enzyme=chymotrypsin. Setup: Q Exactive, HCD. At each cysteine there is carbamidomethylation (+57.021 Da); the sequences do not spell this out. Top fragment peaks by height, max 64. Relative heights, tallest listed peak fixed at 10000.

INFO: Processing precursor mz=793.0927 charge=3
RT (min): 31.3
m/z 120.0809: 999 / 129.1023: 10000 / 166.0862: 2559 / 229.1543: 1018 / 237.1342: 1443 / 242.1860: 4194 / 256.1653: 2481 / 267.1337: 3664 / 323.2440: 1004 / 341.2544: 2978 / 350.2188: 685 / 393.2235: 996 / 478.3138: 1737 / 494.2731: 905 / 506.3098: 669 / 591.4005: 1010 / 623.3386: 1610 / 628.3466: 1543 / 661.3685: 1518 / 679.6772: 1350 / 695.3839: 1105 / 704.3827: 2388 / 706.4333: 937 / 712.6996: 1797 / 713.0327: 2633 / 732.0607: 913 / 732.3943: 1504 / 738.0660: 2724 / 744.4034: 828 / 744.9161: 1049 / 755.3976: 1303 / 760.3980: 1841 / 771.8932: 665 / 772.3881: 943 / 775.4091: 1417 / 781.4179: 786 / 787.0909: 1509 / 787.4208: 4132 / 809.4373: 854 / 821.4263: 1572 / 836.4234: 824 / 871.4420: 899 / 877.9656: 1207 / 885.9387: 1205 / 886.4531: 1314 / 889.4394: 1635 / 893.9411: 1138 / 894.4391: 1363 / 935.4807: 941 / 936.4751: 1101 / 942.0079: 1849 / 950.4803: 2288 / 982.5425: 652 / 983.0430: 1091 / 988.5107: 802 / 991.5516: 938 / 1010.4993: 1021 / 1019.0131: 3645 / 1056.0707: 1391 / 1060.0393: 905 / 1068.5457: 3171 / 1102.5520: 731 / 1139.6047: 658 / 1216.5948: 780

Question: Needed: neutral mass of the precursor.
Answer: 2376.256 Da, i.e. (m/z − 1.00728) × 3.

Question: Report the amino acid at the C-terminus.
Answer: That is phenylalanine (F).

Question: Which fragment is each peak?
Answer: 166.0862 [y(1) +F]; 267.1337 [y(2) +T]; 623.3386 [y(5) +KVE]; 760.3980 [y(6) +H]; 889.4394 [y(7) +E]; 988.5107 [y(8) +V]; 1102.5520 [y(9) +N]; 1216.5948 [y(10) +N]; 836.4234 [y(14)^2]; 893.9411 [y(15)^2 +D]; 950.4803 [y(16)^2 +L]; 1019.0131 [y(17)^2 +H]; 679.6772 [y(17)^3]; 1068.5457 [y(18)^2 +V]; 712.6996 [y(18)^3]; 755.3976 [y(19)^3 +K]; 242.1860 [b(2) +IK]; 341.2544 [b(3) +V]; 478.3138 [b(4) +H]; 591.4005 [b(5) +L]; 695.3839 [b(12)^2]; 744.9161 [b(13)^2 +V]; 809.4373 [b(14)^2 +E]; 877.9656 [b(15)^2 +H]; 942.0079 [b(16)^2 +K]; 991.5516 [b(17)^2 +V]; 1056.0707 [b(18)^2 +E]; 1010.4993 [y(17)-NH3^2]; 1060.0393 [y(18)-NH3^2]; 323.2440 [b(3)-H2O]; 982.5425 [b(17)-H2O^2]; 983.0430 [b(17)-NH3^2]; 787.0909 [precursor-H2O^3]; 787.4208 [precursor-NH3^3]; 237.1342 [int VH]; 350.2188 [int VHL]; 494.2731 [int HLDK]; 120.0809 [imm. F]; 713.0327 [y(18)^3 iso1]; 894.4391 [y(15)^2 iso1]

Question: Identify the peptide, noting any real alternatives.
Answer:
1. IKVHLDKAQQNNVEHKVETF - 0.99